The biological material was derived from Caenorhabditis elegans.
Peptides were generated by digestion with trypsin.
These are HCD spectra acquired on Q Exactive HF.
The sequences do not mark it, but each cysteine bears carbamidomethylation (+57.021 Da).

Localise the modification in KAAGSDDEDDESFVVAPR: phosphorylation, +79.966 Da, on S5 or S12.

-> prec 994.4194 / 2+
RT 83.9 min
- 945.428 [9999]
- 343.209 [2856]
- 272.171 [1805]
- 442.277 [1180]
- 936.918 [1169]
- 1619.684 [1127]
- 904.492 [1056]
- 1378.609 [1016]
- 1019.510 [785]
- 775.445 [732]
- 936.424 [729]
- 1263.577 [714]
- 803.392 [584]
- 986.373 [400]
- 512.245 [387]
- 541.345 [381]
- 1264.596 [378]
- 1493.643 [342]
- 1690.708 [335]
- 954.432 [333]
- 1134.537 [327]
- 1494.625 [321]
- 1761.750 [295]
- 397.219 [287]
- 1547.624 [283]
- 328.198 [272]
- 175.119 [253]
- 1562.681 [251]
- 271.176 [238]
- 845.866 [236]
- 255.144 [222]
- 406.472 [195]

S5 carries the modification: KAAGS[Phospho]DDEDDESFVVAPR. S5 accounts for y8 at 904.492, y9 at 1019.510 and y12 at 1378.609, which S12 cannot do.

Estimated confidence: confident
Fragment assignments: 175.119 = y1, 255.144 = y2-NH3, 271.176 = b3, 272.171 = y2, 328.198 = b4, 343.209 = y3, 397.219 = b5-H3PO4, 442.277 = y4, 512.245 = b6-H3PO4, 541.345 = y5, 775.445 = y7, 845.866 = y16-H3PO4++, 904.492 = y8, 945.428 = precursor-H3PO4++, 986.373 = b10-H3PO4, 1019.510 = y9, 1134.537 = y10, 1263.577 = y11, 1378.609 = y12, 1493.643 = y13, 1547.624 = b15-H3PO4, 1562.681 = y14-H3PO4, 1619.684 = y15-H3PO4, 1690.708 = y16-H3PO4, 1761.750 = y17-H3PO4